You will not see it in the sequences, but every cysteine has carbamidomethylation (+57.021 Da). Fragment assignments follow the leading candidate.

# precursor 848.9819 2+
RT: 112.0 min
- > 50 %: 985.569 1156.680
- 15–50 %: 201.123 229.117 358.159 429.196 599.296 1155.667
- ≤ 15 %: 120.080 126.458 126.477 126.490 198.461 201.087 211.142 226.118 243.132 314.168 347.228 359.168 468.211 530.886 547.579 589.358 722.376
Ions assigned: 347.23 (y(3)) | 589.36 (y(5)) | 985.57 (y(8)) | 1155.67 (y(10)) | 229.12 (b(2)) | 358.16 (b(3)) | 429.20 (b(4)) | 599.30 (b(6)) | 201.12 (a(2)) | 201.09 (int EA) | 211.14 (int IP) | 243.13 (int LE) | 314.17 (int LEA)
Interpretation: DLEALGIPLWIETVK
Probability correct: 0.99
Molecular formula: C80H129N17O23
Calculated monoisotopic mass: 1695.9447 Da
Error: +2.7 ppm
Explained intensity: 67%
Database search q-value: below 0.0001
Protein: Photolyase/cryptochrome alpha/beta domain-containing protein (SMACR_04910, A0A8S8ZRL0)
Residues whose order the peaks leave open: D1-L2, P8-W10, I11-E12, T13-K15

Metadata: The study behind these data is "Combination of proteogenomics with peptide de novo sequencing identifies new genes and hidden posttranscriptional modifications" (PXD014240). The sample was prepared from Sordaria macrospora. The sample: strain: R19027 (wild type); genotype: wild type; genome: PRJNA391581; material: mycelium; time: 7 days; medium: BMM liquid medium; method: trypsin digestion, pH 8. Digestion of the proteins employed trypsin.